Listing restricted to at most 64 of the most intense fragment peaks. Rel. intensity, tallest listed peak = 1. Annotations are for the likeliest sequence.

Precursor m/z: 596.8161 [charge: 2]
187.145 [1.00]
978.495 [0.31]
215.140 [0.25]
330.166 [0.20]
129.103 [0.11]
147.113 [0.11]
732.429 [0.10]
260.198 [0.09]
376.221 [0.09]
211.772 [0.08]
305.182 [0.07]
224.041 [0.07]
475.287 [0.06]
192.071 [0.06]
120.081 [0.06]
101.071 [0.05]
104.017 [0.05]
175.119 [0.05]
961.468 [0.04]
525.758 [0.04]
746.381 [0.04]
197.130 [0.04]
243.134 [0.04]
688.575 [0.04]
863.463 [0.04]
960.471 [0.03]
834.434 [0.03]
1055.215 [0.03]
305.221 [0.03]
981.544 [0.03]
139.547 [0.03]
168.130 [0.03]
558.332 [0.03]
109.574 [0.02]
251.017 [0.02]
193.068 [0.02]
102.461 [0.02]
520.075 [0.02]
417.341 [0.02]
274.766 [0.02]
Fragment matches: 147.113 y1 +K, 305.182 y3 +GT, 376.221 y4 +A, 475.287 y5 +V, 732.429 y8 +GTV, 863.463 y9 +M, 978.495 y10 +D, 215.140 b2 +TL, 330.166 b3 +D, 129.103 y1-H2O, 960.471 y10-H2O, 961.468 y10-NH3, 197.130 b2-H2O, 187.145 a2
Proposed peptides:
1. TLDMGTVVAGTK (prob. 99%)
Modifications: none; Formula: C50H89N13O18S; Monoisotopic mass: 1191.6169 Da; Precursor mass error: +0.6 ppm; Share of listed intensity explained: 71%; Protein: Negative regulator of genetic competence ClpC/MecB (clpC, P37571); Position in protein: 241-252; Species: Bacillus subtilis; Precursor neutral mass: 1191.618 Da

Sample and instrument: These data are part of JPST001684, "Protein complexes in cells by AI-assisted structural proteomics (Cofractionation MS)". Biological source: Bacillus subtilis subsp. subtilis str. 168. The sample: strain: 168. The peptides result from digestion with trypsin. The mass spectrometer was Q Exactive.